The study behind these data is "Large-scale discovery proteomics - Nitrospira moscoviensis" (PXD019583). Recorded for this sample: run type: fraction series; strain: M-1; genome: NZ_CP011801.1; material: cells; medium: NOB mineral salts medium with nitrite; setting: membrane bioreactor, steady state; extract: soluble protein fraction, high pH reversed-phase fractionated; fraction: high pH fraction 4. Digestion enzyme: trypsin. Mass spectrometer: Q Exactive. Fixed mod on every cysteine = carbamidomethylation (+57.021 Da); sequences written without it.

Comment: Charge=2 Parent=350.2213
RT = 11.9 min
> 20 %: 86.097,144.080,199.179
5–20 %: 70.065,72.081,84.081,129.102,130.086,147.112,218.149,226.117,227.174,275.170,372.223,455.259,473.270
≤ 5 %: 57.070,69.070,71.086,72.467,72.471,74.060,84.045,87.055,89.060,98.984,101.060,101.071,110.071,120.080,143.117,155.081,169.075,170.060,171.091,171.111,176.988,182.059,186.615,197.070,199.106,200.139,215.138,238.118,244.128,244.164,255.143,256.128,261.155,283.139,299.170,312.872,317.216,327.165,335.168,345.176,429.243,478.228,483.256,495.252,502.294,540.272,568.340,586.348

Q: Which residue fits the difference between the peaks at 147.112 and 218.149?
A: The gap amounts to 71.037; the matching residue is alanine (A) at residue mass 71.037.

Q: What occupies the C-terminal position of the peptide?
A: K = lysine.

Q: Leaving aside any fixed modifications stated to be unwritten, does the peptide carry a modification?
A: No.

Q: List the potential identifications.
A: LITPGAK
Est. probability: 99%

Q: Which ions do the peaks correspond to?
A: 147.112 [y1]; 218.149 [y2]; 275.170 [y3]; 372.223 [y4]; 186.615 [y4 2+]; 473.270 [y5]; 586.348 [y6]; 227.174 [b2]; 129.102 [y1-H2O]; 130.086 [y1-NH3]; 200.139 [y2-H2O]; 455.259 [y5-H2O]; 568.340 [y6-H2O]; 199.179 [a2]; 155.081 [int PG]; 171.111 [int TP-CO]; 199.106 [int TP]; 215.138 [int IT]; 226.117 [int PGA]; 238.118 [int TPG-H2O]; 256.128 [int TPG]; 327.165 [int TPGA]; 70.065 [P immonium]; 74.060 [T immonium]; 84.081 [K-NH3 immonium]; 86.097 [L/I immonium]

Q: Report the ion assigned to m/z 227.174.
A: Ion: b2. m/z: 227.174. Corresponds to the first 2 residues (LI), charge 1+.

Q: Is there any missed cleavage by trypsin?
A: No missed sites.

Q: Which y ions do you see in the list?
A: y1, y2, y3, y4, y5 and y6.

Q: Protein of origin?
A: histidine kinase (NITMOv2_0569, A0A0K2G7U8), residues 110 to 116.